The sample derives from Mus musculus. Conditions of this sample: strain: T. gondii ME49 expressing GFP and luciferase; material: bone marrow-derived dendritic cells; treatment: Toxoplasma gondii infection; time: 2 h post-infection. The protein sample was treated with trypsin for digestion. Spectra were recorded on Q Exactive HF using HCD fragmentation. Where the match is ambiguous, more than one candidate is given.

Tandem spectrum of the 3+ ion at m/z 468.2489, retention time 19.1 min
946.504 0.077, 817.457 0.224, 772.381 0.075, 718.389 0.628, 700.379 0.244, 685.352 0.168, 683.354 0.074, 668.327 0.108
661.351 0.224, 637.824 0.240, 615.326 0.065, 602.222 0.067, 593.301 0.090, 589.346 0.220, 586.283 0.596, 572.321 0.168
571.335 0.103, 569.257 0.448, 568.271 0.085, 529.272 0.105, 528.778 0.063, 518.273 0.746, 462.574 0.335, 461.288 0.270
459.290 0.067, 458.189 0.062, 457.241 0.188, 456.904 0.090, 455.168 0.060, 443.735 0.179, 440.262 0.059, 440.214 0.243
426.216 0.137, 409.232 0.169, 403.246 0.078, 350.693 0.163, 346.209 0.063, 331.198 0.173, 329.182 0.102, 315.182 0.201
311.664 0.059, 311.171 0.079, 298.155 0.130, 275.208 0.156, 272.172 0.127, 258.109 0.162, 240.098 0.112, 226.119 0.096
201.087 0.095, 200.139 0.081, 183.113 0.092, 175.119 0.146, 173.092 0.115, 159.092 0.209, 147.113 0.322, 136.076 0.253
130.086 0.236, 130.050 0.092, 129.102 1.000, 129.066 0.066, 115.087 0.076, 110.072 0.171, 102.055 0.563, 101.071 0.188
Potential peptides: {"KAEQEVEQWKK": 0.99}
Elemental formula: C62H99N17O20 | Mass error: -0.3 ppm | Explained intensity: 72% | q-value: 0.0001 | From protein: Formin-like protein 1 (Fmnl1, Q9JL26) | Protein positions: 994-1004 | Species: Mus musculus | Residues the ladder does not order: none
Assigned peaks: 101.071 immonium Q, 102.055 immonium E, 129.102 y1-H2O, 130.086 y1-NH3, 147.113 y1, 159.092 immonium W, 173.092 internal-AE-CO, 183.113 b2-NH3, 200.139 b2, 201.087 internal-AE, 240.098 internal-EQ-H2O, 258.109 internal-EQ, 275.208 y2, 311.171 b3-H2O, 315.182 internal-WK, 329.182 b3, 350.693 y5-H2O 2+, 409.232 y6 2+, 440.214 b4-NH3, 457.241 b4, 458.189 internal-AEQE, 461.288 y3, 462.574 p-NH3 3+, 528.778 y8-H2O 2+, 529.272 y8-NH3 2+, 568.271 b5-H2O, 569.257 b5-NH3, 571.335 y4-H2O, 572.321 y4-NH3, 586.283 b5, 589.346 y4, 593.301 y9-H2O 2+, 637.824 y10 2+, 668.327 b6-NH3, 685.352 b6, 700.379 y5-H2O, 718.389 y5, 817.457 y6, 946.504 y7